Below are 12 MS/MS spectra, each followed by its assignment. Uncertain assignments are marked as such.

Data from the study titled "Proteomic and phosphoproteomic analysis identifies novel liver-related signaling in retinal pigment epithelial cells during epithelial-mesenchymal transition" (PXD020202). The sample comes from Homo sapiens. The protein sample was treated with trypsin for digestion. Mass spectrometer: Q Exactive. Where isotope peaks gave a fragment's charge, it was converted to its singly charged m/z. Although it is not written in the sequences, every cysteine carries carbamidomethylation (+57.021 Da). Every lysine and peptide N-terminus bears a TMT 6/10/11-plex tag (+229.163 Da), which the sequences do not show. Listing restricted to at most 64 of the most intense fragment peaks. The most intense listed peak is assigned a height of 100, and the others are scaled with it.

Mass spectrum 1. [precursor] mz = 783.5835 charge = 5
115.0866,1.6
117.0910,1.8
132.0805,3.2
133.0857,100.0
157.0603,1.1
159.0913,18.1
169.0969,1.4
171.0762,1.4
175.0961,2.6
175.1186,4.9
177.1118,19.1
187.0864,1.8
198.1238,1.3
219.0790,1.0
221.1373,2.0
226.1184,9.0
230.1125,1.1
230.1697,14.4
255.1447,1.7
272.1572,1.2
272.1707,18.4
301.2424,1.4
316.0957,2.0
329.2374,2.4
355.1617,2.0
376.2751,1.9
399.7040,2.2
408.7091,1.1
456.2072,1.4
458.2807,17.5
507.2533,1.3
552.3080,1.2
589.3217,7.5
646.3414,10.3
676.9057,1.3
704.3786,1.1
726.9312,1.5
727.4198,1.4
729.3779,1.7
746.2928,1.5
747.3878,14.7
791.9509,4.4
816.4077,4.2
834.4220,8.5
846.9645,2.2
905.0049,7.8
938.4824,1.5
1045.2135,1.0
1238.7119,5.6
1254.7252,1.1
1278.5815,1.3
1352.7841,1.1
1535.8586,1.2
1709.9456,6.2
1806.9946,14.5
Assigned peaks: 175.1186 y1, 272.1707 y2, 329.2374 b1, 458.2807 b2, 589.3217 b3, 646.3414 b4, 747.3878 b5, 834.4220 b6, 1278.5815 b10, 255.1447 y2-NH3, 1238.7119 y9-H3PO4, 726.9312 y11-H3PO4²⁺, 1709.9456 y13-H3PO4, 1806.9946 y14-H3PO4, 729.3779 b5-H2O, 816.4077 b6-H2O, 301.2424 a1, 198.1238 int(PQ-CO), 219.0790 int(MS), 226.1184 int(PQ), 355.1617 int(PQE), 456.2072 int(PQET), 159.0913 immonium W, 230.1697 whole tag
Top hit: VEMGTSSQNDVDMSWIPQETLNQINKAS[+79.9663]PR [85%] / other [15%]
Neutral mass: 3912.881 Da

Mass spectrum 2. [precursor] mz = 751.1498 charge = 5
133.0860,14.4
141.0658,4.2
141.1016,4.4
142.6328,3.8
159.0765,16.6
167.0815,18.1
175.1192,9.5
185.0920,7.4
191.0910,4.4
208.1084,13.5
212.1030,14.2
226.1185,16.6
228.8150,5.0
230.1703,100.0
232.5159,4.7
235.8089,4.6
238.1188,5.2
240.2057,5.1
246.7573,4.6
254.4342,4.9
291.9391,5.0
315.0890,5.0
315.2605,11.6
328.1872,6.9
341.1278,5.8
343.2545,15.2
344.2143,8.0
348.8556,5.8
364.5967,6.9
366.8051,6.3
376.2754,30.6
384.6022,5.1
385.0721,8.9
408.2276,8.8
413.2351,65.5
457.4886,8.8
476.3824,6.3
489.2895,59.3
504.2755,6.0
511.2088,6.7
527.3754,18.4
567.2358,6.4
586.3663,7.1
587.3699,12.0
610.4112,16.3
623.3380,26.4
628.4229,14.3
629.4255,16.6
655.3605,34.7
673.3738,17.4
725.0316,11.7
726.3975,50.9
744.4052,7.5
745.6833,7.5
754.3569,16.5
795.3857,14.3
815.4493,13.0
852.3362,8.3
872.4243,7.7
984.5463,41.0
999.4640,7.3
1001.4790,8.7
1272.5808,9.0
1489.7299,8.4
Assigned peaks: 175.1192 y1, 1272.5808 y10, 489.2895 b3, 673.3738 b5, 744.4052 b6, 815.4493 b7, 655.3605 b5-H2O, 726.3975 b6-H2O, 226.1185 int(PAG), 230.1703 whole tag
Top hit: STAPSAAAS[+79.9663]ASASAAASSPAGGGAEALELLEHCGVCR [20%] / STAPSAAASASASAAASS[+79.9663]PAGGGAEALELLEHCGVCR [15%] / STAPSAAASAS[+79.9663]ASAAASSPAGGGAEALELLEHCGVCR [10%] / STAPSAAASASAS[+79.9663]AAASSPAGGGAEALELLEHCGVCR [5%] / other [50%]
The peaks do not settle the modification site.
Neutral mass: 3750.713 Da

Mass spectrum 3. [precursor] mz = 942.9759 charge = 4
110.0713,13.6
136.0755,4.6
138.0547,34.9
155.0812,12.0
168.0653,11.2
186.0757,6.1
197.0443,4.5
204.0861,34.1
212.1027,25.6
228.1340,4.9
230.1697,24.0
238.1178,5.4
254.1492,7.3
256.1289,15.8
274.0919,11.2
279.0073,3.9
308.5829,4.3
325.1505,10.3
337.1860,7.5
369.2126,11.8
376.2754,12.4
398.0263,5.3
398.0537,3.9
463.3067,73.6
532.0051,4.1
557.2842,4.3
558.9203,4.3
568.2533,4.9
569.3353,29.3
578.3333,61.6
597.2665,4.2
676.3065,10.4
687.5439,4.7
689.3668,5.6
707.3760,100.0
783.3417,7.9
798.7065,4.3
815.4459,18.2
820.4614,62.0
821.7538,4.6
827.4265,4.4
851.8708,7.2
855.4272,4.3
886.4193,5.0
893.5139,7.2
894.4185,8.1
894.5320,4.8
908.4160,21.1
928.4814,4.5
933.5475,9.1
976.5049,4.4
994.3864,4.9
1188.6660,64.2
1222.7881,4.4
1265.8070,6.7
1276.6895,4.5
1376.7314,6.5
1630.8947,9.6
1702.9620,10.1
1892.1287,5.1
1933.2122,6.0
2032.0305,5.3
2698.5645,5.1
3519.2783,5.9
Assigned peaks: 376.2754 y1, 463.3067 y2, 578.3333 y3, 707.3760 y4, 820.4614 y5, 933.5475 y6, 1188.6660 y9, 815.4459 y14²⁺, 783.3417 b11²⁺, 851.8708 b12²⁺, 568.2533 b12³⁺, 908.4160 b13²⁺, 676.3065 b15³⁺, 689.3668 y4-H2O, 569.3353 b3-H2O, 557.2842 b8-H3PO4²⁺, 597.2665 b8-H2O²⁺, 155.0812 int(PG), 212.1027 int(PN), 228.1340 int(NI), 238.1178 int(PGT-H2O), 254.1492 int(PGV), 256.1289 int(PGT), 369.2126 int(PGTL), 110.0713 immonium H, 230.1697 whole tag
Top hit: RNSPM[+15.9949]AQT[+79.9663]PPCHLPNIPGVTSPGTLIEDSK [50%] / RNS[+79.9663]PM[+15.9949]AQTPPCHLPNIPGVTSPGTLIEDSK [35%]
The peaks do not settle the modification site.
Neutral mass: 3767.874 Da

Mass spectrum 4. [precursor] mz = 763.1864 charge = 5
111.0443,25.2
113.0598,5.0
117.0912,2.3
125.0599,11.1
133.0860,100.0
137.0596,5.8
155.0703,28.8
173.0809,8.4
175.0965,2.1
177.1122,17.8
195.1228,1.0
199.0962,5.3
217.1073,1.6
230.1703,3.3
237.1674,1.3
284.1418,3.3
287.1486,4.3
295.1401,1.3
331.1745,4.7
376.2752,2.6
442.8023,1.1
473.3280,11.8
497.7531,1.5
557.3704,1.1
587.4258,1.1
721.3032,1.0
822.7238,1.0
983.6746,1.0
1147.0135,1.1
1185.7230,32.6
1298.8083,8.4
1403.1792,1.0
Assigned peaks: 376.2752 y1, 473.3280 y2, 237.1674 y2²⁺, 587.4258 b1, 442.8023 b4²⁺, 1185.7230 b7, 1298.8083 b8, 230.1703 whole tag
Top hit: KPSLVSDLPWEGAAPQSPSFSGSEDSGS[+79.9663]PK [20%] / KPSLVSDLPWEGAAPQS[+79.9663]PSFSGSEDSGSPK [20%] / KPSLVSDLPWEGAAPQSPSFSGSEDS[+79.9663]GSPK [5%] / KPSLVSDLPWEGAAPQSPSFS[+79.9663]GSEDSGSPK [5%] / other [50%]
The peaks do not settle the modification site.
Neutral mass: 3810.896 Da

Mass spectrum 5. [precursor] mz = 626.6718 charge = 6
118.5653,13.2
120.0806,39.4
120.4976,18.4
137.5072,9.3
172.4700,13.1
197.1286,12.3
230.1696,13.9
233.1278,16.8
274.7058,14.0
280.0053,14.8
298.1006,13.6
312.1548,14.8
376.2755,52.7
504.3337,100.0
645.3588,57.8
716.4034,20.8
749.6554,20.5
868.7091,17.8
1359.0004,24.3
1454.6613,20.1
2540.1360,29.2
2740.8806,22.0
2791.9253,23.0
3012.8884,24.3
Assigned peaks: 376.2755 y1, 504.3337 y2, 645.3588 b5, 716.4034 b6, 197.1286 int(PV), 312.1548 int(PVD), 120.0806 immonium F, 230.1696 whole tag
Top hit: AAMAAAQSGTPGPVFVELPVDVLYPYFMVQK [60%] / other [40%]
Neutral mass: 3753.987 Da

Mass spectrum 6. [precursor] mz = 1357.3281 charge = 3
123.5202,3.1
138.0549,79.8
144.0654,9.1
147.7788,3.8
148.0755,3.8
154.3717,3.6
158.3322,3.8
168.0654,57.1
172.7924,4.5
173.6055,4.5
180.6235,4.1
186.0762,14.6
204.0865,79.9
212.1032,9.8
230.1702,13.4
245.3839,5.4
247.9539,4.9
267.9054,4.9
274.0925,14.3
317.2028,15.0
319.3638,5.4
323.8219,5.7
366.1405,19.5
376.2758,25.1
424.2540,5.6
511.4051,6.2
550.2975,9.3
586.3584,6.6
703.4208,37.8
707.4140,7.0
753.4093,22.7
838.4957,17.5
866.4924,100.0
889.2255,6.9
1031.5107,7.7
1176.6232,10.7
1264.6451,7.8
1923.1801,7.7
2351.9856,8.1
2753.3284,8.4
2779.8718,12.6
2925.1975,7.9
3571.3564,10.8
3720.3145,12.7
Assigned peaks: 376.2758 y1, 703.4208 y4, 317.2028 b1, 753.4093 b5, 866.4924 b6, 838.4957 a6, 424.2540 int(VPIN), 550.2975 int(PPQNI), 230.1702 whole tag
Top hit: SPPQNIPNPYLEDTVPINVCGGHSQQQS[+79.9663]PTEK [50%] / other [50%]
Neutral mass: 4068.962 Da

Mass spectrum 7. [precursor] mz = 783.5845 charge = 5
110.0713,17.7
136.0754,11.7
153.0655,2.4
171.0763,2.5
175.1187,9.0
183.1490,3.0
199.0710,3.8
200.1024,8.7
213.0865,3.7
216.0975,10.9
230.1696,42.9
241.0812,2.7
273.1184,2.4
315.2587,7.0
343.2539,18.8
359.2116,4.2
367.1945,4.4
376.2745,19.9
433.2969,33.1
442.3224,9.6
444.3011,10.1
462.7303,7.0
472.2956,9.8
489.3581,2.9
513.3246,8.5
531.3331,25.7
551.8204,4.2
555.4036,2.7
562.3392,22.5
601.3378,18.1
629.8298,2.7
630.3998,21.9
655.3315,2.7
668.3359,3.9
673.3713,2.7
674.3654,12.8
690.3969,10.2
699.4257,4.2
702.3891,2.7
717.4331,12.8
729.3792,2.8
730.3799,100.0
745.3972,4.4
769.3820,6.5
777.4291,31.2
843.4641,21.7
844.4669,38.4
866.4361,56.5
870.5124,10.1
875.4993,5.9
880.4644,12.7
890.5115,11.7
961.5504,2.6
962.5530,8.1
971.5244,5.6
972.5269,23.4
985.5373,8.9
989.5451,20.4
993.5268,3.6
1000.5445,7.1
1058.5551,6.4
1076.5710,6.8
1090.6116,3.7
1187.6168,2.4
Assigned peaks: 175.1187 y1, 668.3359 y5, 769.3820 y6, 866.4361 y7, 1076.5710 y9, 343.2539 b1, 444.3011 b2, 531.3331 b3, 630.3998 b4, 717.4331 b5, 875.4993 b7, 989.5451 b8, 1058.5551 y9-H2O, 513.3246 b3-H2O, 699.4257 b5-H2O, 972.5269 b8-NH3, 315.2587 a1, 961.5504 a8, 273.1184 int(TGN), 674.3654 int(PPPRPE), 136.0754 immonium Y, 230.1696 whole tag
Top hit: ITSVSTGNLCTEEQTPPPRPEAY[+79.9663]PIPTQTYTR [65%] / ITSVSTGNLCTEEQT[+79.9663]PPPRPEAYPIPTQTYTR [20%] / ITSVSTGNLCT[+79.9663]EEQTPPPRPEAYPIPTQTYTR [5%]
The peaks do not settle the modification site.
Neutral mass: 3912.886 Da

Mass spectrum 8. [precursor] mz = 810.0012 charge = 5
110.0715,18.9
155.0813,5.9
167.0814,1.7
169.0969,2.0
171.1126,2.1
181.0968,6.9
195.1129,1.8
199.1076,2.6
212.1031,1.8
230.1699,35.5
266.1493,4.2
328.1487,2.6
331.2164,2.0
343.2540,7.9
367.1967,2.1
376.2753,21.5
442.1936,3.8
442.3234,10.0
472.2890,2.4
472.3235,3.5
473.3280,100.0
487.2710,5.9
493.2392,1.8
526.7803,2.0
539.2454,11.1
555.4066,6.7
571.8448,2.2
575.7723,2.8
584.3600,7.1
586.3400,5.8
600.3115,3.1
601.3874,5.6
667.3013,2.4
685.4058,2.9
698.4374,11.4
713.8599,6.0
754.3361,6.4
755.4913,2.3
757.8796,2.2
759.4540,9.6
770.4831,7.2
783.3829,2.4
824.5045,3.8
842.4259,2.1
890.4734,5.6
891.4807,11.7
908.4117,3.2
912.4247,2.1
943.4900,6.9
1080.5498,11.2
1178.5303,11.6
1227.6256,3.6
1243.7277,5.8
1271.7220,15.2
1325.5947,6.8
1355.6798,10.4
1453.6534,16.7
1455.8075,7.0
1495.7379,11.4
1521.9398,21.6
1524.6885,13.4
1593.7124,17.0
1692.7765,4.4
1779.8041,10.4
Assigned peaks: 376.2753 y1, 473.3280 y2, 601.3874 y3, 759.4540 y5, 890.4734 y16²⁺, 331.2164 b1, 783.3829 b5, 912.4247 b6, 1178.5303 b8, 1325.5947 b9, 1453.6534 b10, 1524.6885 b11, 584.3600 y3-NH3, 487.2710 b3-H3PO4, 586.3400 b4-H3PO4, 685.4058 b5-H3PO4, 943.4900 b7-H3PO4, 1080.5498 b8-H3PO4, 1227.6256 b9-H3PO4, 1355.6798 b10-H3PO4, 713.8599 b11-H3PO4²⁺, 754.3361 b11-NH3²⁺, 1593.7124 b12-H2O, 1692.7765 b13-H2O, 1779.8041 b14-H2O, 155.0813 int(PG), 169.0969 int(AP), 171.1126 int(GL), 181.0968 int(PT-H2O), 195.1129 int(PP), 199.1076 int(PT), 266.1493 int(APP), 328.1487 int(PTE), 367.1967 int(PPAT), 442.1936 int(PATGD), 539.2454 int(PPATGD), 110.0715 immonium H, 230.1699 whole tag
Top hit: TSS[+79.9663]VVEEHFQASVSPTEAAPPATGDQSPGLGTQPK [45%] / TS[+79.9663]SVVEEHFQASVSPTEAAPPATGDQSPGLGTQPK [40%]
The peaks do not settle the modification site.
Neutral mass: 4044.970 Da

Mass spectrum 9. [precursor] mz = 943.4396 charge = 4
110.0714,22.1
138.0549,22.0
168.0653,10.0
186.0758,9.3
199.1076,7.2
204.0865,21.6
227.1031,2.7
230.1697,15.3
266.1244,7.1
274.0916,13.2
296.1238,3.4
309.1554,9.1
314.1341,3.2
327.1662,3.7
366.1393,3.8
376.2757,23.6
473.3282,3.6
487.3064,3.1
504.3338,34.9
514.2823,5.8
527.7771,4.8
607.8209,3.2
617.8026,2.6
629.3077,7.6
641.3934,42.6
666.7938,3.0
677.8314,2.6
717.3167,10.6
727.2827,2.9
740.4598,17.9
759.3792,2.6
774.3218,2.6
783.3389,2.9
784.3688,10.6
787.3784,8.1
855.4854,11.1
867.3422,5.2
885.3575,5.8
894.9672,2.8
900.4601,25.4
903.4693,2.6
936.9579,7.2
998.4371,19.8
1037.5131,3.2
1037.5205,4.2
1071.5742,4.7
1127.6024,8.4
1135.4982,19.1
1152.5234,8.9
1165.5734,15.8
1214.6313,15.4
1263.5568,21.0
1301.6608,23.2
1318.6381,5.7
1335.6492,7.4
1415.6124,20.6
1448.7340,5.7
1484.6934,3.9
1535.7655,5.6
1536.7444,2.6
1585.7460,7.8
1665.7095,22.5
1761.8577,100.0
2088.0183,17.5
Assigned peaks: 376.2757 y1, 504.3338 y2, 641.3934 y3, 740.4598 y4, 855.4854 y5, 1127.6024 y8, 1214.6313 y9, 607.8209 y9²⁺, 1301.6608 y10, 1448.7340 y11, 1535.7655 y12, 1761.8577 y14, 2088.0183 y17, 1318.6381 y22²⁺, 727.2827 b4, 885.3575 b6, 998.4371 b7, 1135.4982 b8, 1263.5568 b9, 487.3064 y2-NH3, 759.3792 y12-H2O²⁺, 936.9579 y15-NH3²⁺, 514.2823 b3-H3PO4, 629.3077 b4-H3PO4, 787.3784 b6-H3PO4, 867.3422 b6-H2O, 900.4601 b7-H3PO4, 1037.5205 b8-H3PO4, 1165.5734 b9-H3PO4, 666.7938 b10-H2O²⁺, 717.3167 b11-H2O²⁺, 1484.6934 b12-H3PO4, 1585.7460 b13-H3PO4, 1665.7095 b13-H2O, 199.1076 int(TP), 227.1031 int(PE), 266.1244 int(HQ), 296.1238 int(PES-H2O), 309.1554 int(PTQ-H2O), 314.1341 int(PES), 327.1662 int(PTQ), 110.0714 immonium H, 230.1697 whole tag
Top hit: T[+79.9663]NSDSALHQSTMTPTQPESFSSGSQDVHQK [70%] / TNS[+79.9663]DSALHQSTMTPTQPESFSSGSQDVHQK [30%]
The peaks do not settle the modification site.
Neutral mass: 3769.729 Da

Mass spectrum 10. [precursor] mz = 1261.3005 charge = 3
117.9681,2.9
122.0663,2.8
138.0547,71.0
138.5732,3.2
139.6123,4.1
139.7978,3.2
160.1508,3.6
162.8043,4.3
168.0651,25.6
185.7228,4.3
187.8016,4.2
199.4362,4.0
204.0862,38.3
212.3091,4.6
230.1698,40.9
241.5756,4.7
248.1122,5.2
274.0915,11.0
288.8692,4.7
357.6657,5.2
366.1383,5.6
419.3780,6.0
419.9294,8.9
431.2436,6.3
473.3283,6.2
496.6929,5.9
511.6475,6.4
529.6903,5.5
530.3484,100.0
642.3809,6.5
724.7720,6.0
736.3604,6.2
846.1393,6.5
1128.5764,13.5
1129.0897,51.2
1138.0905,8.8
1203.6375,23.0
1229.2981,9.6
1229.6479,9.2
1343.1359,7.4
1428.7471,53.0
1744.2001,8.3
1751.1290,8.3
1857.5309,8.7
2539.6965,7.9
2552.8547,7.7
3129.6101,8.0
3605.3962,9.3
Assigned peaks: 473.3283 y2, 530.3484 y3, 1203.6375 y8, 1428.7471 y10, 431.2436 b2, 1128.5764 b19-H3PO4²⁺, 230.1698 whole tag
Top hit: SNSGLGGEVS[+79.9663]GVMSKPNVDPQPWFQDGPK [30%] / SNSGLGGEVSGVMS[+79.9663]KPNVDPQPWFQDGPK [15%] / SNS[+79.9663]GLGGEVSGVMSKPNVDPQPWFQDGPK [15%] / other [40%]
The peaks do not settle the modification site.
Neutral mass: 3780.880 Da

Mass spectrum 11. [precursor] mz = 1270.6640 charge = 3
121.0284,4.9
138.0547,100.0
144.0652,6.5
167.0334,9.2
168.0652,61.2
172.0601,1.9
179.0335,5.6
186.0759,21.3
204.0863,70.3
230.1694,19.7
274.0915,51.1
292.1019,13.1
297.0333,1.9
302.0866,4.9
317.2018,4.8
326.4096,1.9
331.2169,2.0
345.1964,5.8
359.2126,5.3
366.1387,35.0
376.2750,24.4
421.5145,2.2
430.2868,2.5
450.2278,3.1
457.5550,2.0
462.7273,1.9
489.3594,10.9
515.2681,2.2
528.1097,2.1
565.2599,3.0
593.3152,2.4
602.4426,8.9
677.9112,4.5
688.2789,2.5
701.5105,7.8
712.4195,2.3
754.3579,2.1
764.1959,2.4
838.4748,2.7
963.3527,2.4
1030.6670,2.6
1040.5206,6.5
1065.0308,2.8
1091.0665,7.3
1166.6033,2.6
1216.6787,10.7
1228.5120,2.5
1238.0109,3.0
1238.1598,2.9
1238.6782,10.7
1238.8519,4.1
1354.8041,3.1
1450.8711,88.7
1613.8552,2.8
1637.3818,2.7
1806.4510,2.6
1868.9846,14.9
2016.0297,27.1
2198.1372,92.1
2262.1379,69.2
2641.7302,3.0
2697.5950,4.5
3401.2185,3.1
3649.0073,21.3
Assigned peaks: 376.2750 y1, 489.3594 y2, 602.4426 y3, 701.5105 y4, 1030.6670 y7, 1450.8711 y11, 345.1964 b1, 1040.5206 b15²⁺, 515.2681 b3-CH4SO, 2016.0297 b15-CH4SO, 2262.1379 b17-H3PO4, 317.2018 a1, 1238.0109 parent-H3PO4³⁺, 230.1694 whole tag
Top hit: DM[+15.9949]SPLSETEMALGKDVT[+79.9663]PPPETEVVLIK [55%] / DMSPLSETEM[+15.9949]ALGKDVT[+79.9663]PPPETEVVLIK [25%] / DM[+15.9949]S[+79.9663]PLSETEMALGKDVTPPPETEVVLIK [10%] / other [10%]
The peaks do not settle the modification site.
Neutral mass: 3808.970 Da

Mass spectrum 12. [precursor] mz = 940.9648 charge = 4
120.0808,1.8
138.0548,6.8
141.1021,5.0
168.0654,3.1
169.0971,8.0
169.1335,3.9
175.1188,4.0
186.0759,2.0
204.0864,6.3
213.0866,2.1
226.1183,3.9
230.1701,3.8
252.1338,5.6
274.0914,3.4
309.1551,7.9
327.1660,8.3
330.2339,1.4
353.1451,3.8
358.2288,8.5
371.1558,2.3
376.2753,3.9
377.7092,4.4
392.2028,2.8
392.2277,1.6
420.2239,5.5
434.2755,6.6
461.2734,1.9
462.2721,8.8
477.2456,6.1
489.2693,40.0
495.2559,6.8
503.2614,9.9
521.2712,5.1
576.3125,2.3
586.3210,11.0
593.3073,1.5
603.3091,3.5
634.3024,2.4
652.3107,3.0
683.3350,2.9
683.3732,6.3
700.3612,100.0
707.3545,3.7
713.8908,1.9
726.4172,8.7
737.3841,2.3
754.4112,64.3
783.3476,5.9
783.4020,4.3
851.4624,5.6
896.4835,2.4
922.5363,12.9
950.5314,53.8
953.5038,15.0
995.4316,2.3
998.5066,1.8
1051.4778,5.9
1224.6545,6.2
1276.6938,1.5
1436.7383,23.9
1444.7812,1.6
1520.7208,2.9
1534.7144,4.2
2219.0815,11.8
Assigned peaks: 175.1188 y1, 603.3091 y5, 700.3612 y6, 1051.4778 y9, 1534.7144 y14, 358.2288 b2, 489.2693 b3, 586.3210 b4, 683.3732 b5, 754.4112 b6, 851.4624 b7, 950.5314 b8, 1276.6938 b12, 1444.7812 b14, 683.3350 y6-NH3, 783.4020 y7-H3PO4, 392.2028 y7-H3PO4²⁺, 896.4835 y8-H3PO4, 953.5038 y9-H3PO4, 1224.6545 y12-H3PO4, 1436.7383 y14-H3PO4, 2219.0815 y22-H3PO4, 330.2339 a2, 461.2734 a3, 726.4172 a6, 922.5363 a8, 141.1021 int(PA-CO), 169.0971 int(PA), 213.0866 int(PD), 226.1183 int(PAG), 252.1338 int(PPG), 327.1660 int(PAGT), 371.1558 int(PDGT), 420.2239 int(PAPPG), 462.2721 int(PPAPV), 495.2559 int(PAGTPA), 521.2712 int(PPGPAT), 230.1701 whole tag
Top hit: GAMPPAPVPAGTPAPPGPATMMPDGTLGLT[+79.9663]PPTTER [90%]
Neutral mass: 3759.830 Da